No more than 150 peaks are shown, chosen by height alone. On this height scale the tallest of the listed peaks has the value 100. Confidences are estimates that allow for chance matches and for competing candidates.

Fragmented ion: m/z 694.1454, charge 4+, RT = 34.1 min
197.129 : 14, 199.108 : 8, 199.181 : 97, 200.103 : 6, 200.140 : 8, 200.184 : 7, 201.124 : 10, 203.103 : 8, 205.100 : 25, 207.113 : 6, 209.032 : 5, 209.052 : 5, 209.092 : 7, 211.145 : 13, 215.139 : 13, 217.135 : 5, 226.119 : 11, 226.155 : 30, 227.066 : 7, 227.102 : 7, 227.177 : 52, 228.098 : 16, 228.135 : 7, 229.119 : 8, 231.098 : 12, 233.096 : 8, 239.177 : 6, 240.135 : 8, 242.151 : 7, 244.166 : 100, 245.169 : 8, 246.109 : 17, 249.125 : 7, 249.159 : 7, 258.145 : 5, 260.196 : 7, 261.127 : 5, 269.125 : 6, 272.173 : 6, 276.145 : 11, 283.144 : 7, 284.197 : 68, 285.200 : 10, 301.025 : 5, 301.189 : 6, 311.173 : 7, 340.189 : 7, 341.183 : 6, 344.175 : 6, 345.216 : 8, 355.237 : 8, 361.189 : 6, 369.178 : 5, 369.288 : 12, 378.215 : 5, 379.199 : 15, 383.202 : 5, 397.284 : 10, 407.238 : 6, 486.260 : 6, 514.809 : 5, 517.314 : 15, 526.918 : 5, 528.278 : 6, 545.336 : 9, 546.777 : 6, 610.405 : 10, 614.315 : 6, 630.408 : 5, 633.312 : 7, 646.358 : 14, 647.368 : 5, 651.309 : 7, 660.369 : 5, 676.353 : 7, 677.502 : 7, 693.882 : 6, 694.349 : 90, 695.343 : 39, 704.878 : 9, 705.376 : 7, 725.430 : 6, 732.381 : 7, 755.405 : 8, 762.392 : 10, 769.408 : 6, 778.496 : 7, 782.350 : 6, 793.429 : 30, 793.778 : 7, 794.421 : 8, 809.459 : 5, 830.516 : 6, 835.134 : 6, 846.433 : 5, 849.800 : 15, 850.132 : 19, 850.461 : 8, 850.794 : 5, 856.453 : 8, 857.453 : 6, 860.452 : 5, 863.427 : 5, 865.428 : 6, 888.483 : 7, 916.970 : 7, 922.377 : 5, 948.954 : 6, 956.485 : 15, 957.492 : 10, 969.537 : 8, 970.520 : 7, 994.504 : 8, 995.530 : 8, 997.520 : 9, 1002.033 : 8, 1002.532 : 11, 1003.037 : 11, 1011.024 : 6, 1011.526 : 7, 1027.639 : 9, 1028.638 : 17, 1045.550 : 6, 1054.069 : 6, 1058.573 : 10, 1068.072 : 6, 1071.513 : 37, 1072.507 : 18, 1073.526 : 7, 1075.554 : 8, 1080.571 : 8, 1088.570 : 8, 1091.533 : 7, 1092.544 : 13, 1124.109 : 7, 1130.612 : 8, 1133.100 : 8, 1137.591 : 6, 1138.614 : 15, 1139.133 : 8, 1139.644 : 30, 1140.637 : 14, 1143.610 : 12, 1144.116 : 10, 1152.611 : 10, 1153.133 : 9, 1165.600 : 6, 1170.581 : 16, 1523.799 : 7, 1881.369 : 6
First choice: ILGLLAVDRVSIDGGTLTYRDLSTPK
Chance of being right: 90%
Chemical formula: C123H209N33O39; Calculated monoisotopic mass: 2772.5385 Da; Precursor error: +5.0 ppm; Explained intensity: 30%; Backbone bonds with an ion: 10 of 25; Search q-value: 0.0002; Source protein: AsmA domain-containing protein (NITMOv2_0201, A0A0K2G6P0); Organism: Nitrospira moscoviensis; Neutral mass: 2772.552 Da; Stretches of unproven order: A6-I12, G14-L17, T18-D21, L22-S23, P25-K26
Fragment annotation: 199.181 = a2; 200.184 = a2 M+1; 226.155 = y2-H2O; 227.177 = b2; 244.166 = y2; 245.169 = y2 M+1; 284.197 = b3; 285.200 = b3 M+1; 345.216 = y3; 355.237 = int GLLA; 369.288 = a4; 397.284 = b4; 545.336 = y5; 704.878 = y13++; 705.376 = y13++ M+1; 755.405 = y21+++; 762.392 = y14++; 849.800 = y24+++; 850.132 = y24+++ M+1; 850.461 = y24+++ M+2; 850.794 = y24+++ M+3; 1080.571 = y9; 1088.570 = y20-NH3++

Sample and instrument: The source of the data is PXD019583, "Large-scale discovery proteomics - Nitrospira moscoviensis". The analysed material came from Nitrospira moscoviensis. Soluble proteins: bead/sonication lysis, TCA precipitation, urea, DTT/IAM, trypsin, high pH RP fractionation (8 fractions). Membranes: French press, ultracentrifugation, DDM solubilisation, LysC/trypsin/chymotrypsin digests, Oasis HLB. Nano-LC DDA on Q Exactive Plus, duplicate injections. Cleaved with trypsin.